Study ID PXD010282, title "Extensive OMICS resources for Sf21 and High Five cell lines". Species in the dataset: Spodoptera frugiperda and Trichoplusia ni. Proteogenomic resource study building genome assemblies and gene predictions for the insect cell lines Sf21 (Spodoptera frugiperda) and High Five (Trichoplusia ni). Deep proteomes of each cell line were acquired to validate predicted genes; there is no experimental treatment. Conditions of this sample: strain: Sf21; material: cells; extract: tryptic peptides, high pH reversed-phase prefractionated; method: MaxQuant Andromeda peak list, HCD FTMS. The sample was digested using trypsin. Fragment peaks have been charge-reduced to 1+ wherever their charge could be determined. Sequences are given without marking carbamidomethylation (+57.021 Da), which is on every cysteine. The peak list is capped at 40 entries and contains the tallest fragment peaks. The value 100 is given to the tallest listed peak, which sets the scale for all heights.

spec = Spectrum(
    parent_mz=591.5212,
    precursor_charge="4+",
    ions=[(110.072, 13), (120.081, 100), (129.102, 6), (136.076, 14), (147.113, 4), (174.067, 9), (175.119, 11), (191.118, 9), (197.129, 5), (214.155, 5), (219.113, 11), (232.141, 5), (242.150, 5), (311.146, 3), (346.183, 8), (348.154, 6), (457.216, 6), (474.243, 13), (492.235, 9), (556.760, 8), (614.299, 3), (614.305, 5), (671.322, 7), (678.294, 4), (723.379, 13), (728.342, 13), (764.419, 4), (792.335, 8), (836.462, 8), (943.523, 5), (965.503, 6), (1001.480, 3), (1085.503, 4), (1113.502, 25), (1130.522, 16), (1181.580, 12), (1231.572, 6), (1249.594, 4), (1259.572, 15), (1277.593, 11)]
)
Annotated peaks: imm F = 120.081, b9-NH3 = 1113.502, b9 = 1130.522, b10-H2O = 1259.572, imm H = 110.072, y4 = 474.243, y8-CH4SO = 728.342, y1 = 175.119, b10 = 1277.593, b8-H2O 2+ = 492.235, y3 = 346.183, y8 = 792.335, b9-H2O 2+ = 556.760, y7-CH4SO = 671.322, y4-NH3 = 457.216, a2 = 214.155, b2 = 242.150, y2 = 232.141, a10 = 1249.594, y6 = 678.294, y5 2+ = 311.146, b8 = 1001.480, y6-CH4SO = 614.299
Suggested sequence: QILHQHEDEFFFGGGM[+15.9949]QNGR, 99%
Modified residues: oxidation on M16
Molecular formula: C103H147N31O32S
Monoisotopic mass: 2362.0549 Da
Explained intensity: 70%
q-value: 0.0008
Measured neutral mass: 2362.056 Da